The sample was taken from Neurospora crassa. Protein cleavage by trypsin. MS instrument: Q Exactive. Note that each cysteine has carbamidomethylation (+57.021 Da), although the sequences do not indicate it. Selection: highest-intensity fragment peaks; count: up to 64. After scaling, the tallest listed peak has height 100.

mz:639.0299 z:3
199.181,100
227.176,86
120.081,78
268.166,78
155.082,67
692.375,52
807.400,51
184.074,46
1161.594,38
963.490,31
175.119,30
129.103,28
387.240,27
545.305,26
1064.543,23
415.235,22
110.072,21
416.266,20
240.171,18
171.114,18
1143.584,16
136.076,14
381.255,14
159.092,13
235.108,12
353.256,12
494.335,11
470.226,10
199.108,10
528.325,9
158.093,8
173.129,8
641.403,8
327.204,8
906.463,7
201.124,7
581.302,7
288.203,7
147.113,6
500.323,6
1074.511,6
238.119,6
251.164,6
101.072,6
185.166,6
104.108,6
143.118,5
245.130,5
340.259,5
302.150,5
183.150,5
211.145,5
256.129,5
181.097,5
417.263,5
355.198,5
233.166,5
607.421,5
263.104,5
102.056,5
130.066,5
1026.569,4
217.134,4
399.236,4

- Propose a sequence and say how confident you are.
  LIIPGIFPTGVDFEQLR
How sure: near certain
Other candidates: nothing close

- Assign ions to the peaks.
  - 101.07: Imm-Q
- 102.06: Imm-E
- 120.08: Imm-F
- 143.12: int(GI-CO)
- 155.08: int(PG)
- 158.09: y(1)-NH3
- 171.11: int(GI)
- 175.12: y(1)
- 181.10: int(PT-H2O)
- 183.15: int(IP-CO)
- 199.11: int(PT)
- 199.18: a(2)
- 211.15: int(IP)
- 217.13: int(FP-CO)
- 227.18: b(2)
- 235.11: int(DF-CO)
- 238.12: int(PTG-H2O)
- 245.13: int(FP)
- 256.13: int(PTG)
- 263.10: int(DF)
- 268.17: int(IPG)
- 288.20: y(2)
- 340.26: b(3)
- 355.20: int(PTGV)
- 399.24: y(3)-NH3
- 415.24: int(PGIF)
- 416.27: y(3)
- 470.23: int(PTGVD)
- 494.34: b(5)
- 545.31: y(4)
- 581.30: y(10)^2
- 607.42: b(6)
- 692.38: y(5)
- 807.40: y(6)
- 906.46: y(7)
- 963.49: y(8)
- 1064.54: y(9)
- 1143.58: y(10)-H2O
- 1161.59: y(10)

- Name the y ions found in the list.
  y1, y2, y3, y4, y5, y6, y7, y8, y9 and y10.

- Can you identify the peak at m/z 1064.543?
  m/z 1064.543, ion y(9), the last 9 residues (TGVDFEQLR), charge 1+.

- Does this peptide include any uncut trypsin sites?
  There are none.